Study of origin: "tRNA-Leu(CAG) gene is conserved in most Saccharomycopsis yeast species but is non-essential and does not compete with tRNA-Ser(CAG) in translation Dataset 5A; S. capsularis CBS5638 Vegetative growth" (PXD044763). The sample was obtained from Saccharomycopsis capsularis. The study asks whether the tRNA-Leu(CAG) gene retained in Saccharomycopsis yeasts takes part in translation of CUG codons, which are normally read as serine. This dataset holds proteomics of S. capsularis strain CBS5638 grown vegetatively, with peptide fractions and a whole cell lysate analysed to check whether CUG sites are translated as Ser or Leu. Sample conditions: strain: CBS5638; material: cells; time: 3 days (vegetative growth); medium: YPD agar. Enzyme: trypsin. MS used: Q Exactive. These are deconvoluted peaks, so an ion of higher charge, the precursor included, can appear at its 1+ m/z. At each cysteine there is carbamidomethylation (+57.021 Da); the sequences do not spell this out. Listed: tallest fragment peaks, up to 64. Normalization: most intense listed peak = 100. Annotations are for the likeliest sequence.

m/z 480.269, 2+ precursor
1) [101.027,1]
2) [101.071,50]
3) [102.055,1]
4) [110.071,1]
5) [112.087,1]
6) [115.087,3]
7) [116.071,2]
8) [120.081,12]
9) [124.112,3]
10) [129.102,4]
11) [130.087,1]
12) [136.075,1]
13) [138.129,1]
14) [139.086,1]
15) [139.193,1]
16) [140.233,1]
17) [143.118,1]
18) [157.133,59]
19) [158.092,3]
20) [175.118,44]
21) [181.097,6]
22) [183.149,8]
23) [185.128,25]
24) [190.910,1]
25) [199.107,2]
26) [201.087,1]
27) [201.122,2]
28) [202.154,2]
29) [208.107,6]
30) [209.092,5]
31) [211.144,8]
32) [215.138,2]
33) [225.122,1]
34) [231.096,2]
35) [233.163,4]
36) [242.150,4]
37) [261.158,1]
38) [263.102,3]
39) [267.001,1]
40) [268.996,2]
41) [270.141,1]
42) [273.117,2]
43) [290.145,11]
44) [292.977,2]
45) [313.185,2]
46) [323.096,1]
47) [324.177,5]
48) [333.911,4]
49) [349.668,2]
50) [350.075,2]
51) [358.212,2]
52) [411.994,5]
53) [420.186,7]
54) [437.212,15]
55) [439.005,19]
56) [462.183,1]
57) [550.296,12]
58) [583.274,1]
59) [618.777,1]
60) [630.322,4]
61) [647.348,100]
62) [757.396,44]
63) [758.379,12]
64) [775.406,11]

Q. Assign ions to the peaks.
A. 647.348 -> y5, 157.133 -> a2, 101.071 -> Imm-Q, 757.396 -> y6-H2O, 175.118 -> y1, 185.128 -> b2, 437.212 -> y3, 120.081 -> Imm-F, 758.379 -> y6-NH3, 550.296 -> y4, 775.406 -> y6, 290.145 -> y2, 211.144 -> internal PL, 183.149 -> internal PL-CO, 420.186 -> y3-NH3, 324.177 -> y5^2, 242.150 -> internal LQ, 233.163 -> internal LF-CO, 630.322 -> y5-NH3, 158.092 -> y1-NH3, 263.102 -> internal FD, 313.185 -> b3, 358.212 -> internal PLF, 273.117 -> y2-NH3, 261.158 -> internal LF, 112.087 -> Imm-R-NH3

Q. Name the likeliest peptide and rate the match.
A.
* ALQPLFDR [very high, 99%]

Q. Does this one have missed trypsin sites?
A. Zero.

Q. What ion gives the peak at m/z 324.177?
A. Identity of m/z 324.177: y5^2 - the last 5 residues (PLFDR), charge 2+.